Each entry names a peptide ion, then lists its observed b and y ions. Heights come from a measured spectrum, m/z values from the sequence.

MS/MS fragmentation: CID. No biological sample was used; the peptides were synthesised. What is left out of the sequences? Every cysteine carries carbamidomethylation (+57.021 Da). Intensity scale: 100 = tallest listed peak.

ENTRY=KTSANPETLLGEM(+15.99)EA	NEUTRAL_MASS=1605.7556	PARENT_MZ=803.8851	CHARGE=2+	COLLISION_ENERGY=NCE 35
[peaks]
366.13 = 16 = y3+
388.22 = 5 = b4+
495.18 = 2 = y4+
502.26 = 14 = b5+
552.20 = 27 = y5+
599.31 = 2 = b6+
621.32 = 3 = b12++
665.28 = 43 = y6+
694.84 = 16 = b13++
728.36 = 19 = b7+
759.36 = 32 = b14++
778.37 = 21 = y7+
829.41 = 19 = b8+
879.41 = 12 = y8+
942.49 = 53 = b9+
1008.46 = 2 = y9+
1055.57 = 100 = b10+
1105.51 = 51 = y10+
1112.59 = 12 = b11+
1219.55 = 7 = y11+
1241.64 = 23 = b12+
1290.59 = 1 = y12+
1377.62 = 2 = y13+
1388.67 = 6 = b13+
END

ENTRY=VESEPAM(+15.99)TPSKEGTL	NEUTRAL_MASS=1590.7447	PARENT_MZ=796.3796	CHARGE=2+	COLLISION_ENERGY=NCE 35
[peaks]
229.12 = 2 = b2+
290.17 = 2 = y3+
316.15 = 9 = b3+
366.20 = 1 = y7++
419.21 = 3 = y4+
445.19 = 13 = b4+
525.76 = 2 = y10++
542.25 = 4 = b5+
547.31 = 8 = y5+
574.29 = 43 = y11++
587.28 = 1 = b11++
613.28 = 4 = b6+
634.34 = 6 = y6+
638.81 = 7 = y12++
651.80 = 9 = b12++
680.31 = 11 = b13++
682.32 = 40 = y13++
730.83 = 38 = b14++
731.39 = 93 = y7+
746.85 = 10 = y14++
760.32 = 26 = b7+
832.44 = 33 = y8+
861.37 = 20 = b8+
958.42 = 3 = b9+
979.48 = 11 = y9+
1045.45 = 2 = b10+
1050.51 = 4 = y10+
1147.57 = 100 = y11+
1173.55 = 7 = b11+
1276.61 = 4 = y12+
1302.59 = 8 = b12+
1359.61 = 8 = b13+
1363.64 = 9 = y13+
END

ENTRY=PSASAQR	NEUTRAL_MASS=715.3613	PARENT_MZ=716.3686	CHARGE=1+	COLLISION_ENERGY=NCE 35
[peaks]
256.13 = 14 = b3+
303.18 = 19 = y2+
343.16 = 30 = b4+
374.21 = 24 = y3+
414.20 = 42 = b5+
461.25 = 35 = y4+
532.28 = 45 = y5+
542.26 = 100 = b6+
619.32 = 31 = y6+
END

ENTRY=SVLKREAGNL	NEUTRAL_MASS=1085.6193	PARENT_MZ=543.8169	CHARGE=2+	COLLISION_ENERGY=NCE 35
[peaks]
187.11 = 16 = b2+
246.14 = 3 = y2+
300.19 = 4 = b3+
303.17 = 2 = y3+
357.22 = 3 = b6++
374.20 = 2 = y4+
392.74 = 4 = b7++
394.22 = 22 = y7++
421.25 = 6 = b8++
428.29 = 7 = b4+
450.77 = 100 = y8++
478.27 = 37 = b9++
500.30 = 7 = y9++
503.25 = 4 = y5+
584.39 = 7 = b5+
659.35 = 35 = y6+
713.43 = 10 = b6+
784.47 = 15 = b7+
787.44 = 31 = y7+
841.49 = 9 = b8+
900.53 = 33 = y8+
955.53 = 1 = b9+
END

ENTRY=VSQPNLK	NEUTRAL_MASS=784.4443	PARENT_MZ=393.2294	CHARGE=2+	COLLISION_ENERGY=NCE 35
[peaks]
147.11 = 5 = y1+
187.11 = 33 = b2+
260.20 = 1 = y2+
300.18 = 26 = y5++
315.17 = 9 = b3+
343.70 = 11 = y6++
471.29 = 100 = y4+
526.26 = 9 = b5+
599.35 = 75 = y5+
639.35 = 3 = b6+
686.38 = 37 = y6+
END

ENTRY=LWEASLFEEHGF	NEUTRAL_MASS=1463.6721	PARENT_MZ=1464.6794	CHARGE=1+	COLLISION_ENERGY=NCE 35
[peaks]
429.21 = 2 = b3+
489.21 = 2 = y4+
500.25 = 2 = b4+
587.28 = 2 = b5+
618.25 = 11 = y5+
700.37 = 4 = b6+
765.32 = 28 = y6+
847.43 = 5 = b7+
878.40 = 13 = y7+
965.44 = 16 = y8+
976.48 = 13 = b8+
1036.47 = 30 = y9+
1105.52 = 15 = b9+
1165.52 = 19 = y10+
1242.58 = 100 = b10+
1299.60 = 56 = b11+
1351.60 = 4 = y11+
END

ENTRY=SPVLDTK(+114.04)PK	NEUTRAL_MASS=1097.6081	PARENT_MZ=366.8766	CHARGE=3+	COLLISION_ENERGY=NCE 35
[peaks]
147.11 = 3 = y1+
185.09 = 11 = b2+
243.66 = 5 = y3++
244.17 = 100 = y2+
284.16 = 9 = b3+
294.18 = 12 = y4++
351.69 = 5 = y5++
397.24 = 10 = b4+
408.23 = 8 = y6++
428.23 = 44 = b7++
457.77 = 21 = y7++
476.76 = 1 = b8++
486.30 = 6 = y3+
506.30 = 7 = y8++
512.27 = 19 = b5+
587.35 = 3 = y4+
613.32 = 6 = b6+
702.38 = 5 = y5+
END

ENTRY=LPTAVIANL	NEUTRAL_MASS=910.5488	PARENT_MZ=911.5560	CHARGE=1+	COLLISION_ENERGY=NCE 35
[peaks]
383.23 = 4 = b4+
430.27 = 1 = y4+
482.30 = 51 = b5+
529.33 = 4 = y5+
595.38 = 58 = b6+
600.37 = 2 = y6+
666.42 = 55 = b7+
701.42 = 2 = y7+
780.46 = 100 = b8+
798.47 = 42 = y8+
END

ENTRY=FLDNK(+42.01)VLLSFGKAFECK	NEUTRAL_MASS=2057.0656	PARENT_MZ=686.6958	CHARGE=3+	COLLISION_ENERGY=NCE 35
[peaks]
261.16 = 4 = b2+
307.14 = 4 = y2+
376.19 = 2 = b3+
490.23 = 1 = b4+
493.29 = 2 = b8++
537.26 = 5 = y9++
583.25 = 2 = y4+
593.80 = 5 = y10++
650.34 = 10 = y11++
654.29 = 3 = y5+
660.34 = 3 = b5+
699.88 = 10 = y12++
759.40 = 1 = b6+
784.93 = 7 = y13++
839.41 = 2 = y7+
841.95 = 16 = y14++
872.49 = 1 = b7+
876.47 = 2 = b15++
899.46 = 100 = y15++
956.01 = 11 = y16++
985.57 = 1 = b8+
986.48 = 2 = y8+
1073.51 = 3 = y9+
END

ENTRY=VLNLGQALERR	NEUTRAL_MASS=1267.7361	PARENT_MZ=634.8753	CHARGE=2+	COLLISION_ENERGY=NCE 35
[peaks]
213.16 = 7 = b2+
322.70 = 2 = y5++
327.20 = 27 = b3+
331.22 = 51 = y2+
386.72 = 4 = y6++
415.24 = 9 = y7++
440.29 = 5 = b4+
460.26 = 4 = y3+
471.78 = 18 = y8++
497.31 = 4 = b5+
528.80 = 29 = y9++
547.82 = 4 = b10++
573.35 = 7 = y4+
585.34 = 13 = y10++
625.37 = 100 = b6+
644.38 = 7 = y5+
696.40 = 7 = b7+
772.44 = 4 = y6+
809.49 = 5 = b8+
829.46 = 13 = y7+
938.53 = 13 = b9+
942.55 = 4 = y8+
1056.59 = 2 = y9+
1094.63 = 38 = b10+
END

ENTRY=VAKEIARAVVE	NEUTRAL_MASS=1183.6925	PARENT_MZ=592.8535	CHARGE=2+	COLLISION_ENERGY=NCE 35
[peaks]
171.11 = 2 = b2+
247.13 = 16 = y2+
299.21 = 5 = b3+
346.20 = 1 = y3+
384.74 = 22 = b7++
417.23 = 2 = y4+
420.26 = 14 = b8++
428.25 = 20 = b4+
469.79 = 100 = b9++
507.80 = 75 = y9++
519.33 = 68 = b10++
541.33 = 15 = b5+
543.32 = 26 = y10++
573.34 = 11 = y5+
612.37 = 6 = b6+
644.37 = 37 = y6+
757.46 = 51 = y7+
768.47 = 27 = b7+
839.51 = 13 = b8+
886.50 = 56 = y8+
938.58 = 51 = b9+
1014.59 = 7 = y9+
1037.65 = 12 = b10+
END

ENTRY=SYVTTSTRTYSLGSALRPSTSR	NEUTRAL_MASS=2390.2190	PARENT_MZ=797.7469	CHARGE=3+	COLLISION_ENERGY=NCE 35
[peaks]
251.10 = 23 = b2+
350.17 = 9 = b3+
408.74 = 6 = y7++
444.26 = 6 = y8++
450.23 = 6 = y4+
451.22 = 9 = b4+
487.77 = 9 = y9++
499.25 = 6 = b9++
516.28 = 14 = y10++
547.28 = 100 = y5+
552.27 = 3 = b5+
572.83 = 9 = y11++
616.34 = 14 = y12++
624.30 = 6 = b11++
639.30 = 3 = b6+
697.87 = 34 = y13++
703.38 = 6 = y6+
709.35 = 9 = b13++
740.35 = 9 = b7+
748.40 = 60 = y14++
752.87 = 9 = b14++
788.39 = 29 = b15++
876.97 = 6 = y16++
896.45 = 17 = b8+
920.49 = 6 = y17++
922.98 = 80 = b17++
971.01 = 11 = y18++
971.51 = 20 = b18++
974.54 = 6 = y9+
997.49 = 17 = b9+
1021.53 = 11 = y19++
1031.56 = 11 = y10+
1065.54 = 6 = b20++
1071.07 = 6 = y20++
1109.06 = 77 = b21++
1160.56 = 9 = b10+
1247.59 = 11 = b11+
1360.67 = 9 = b12+
1417.70 = 6 = b13+
1575.76 = 3 = b15+
END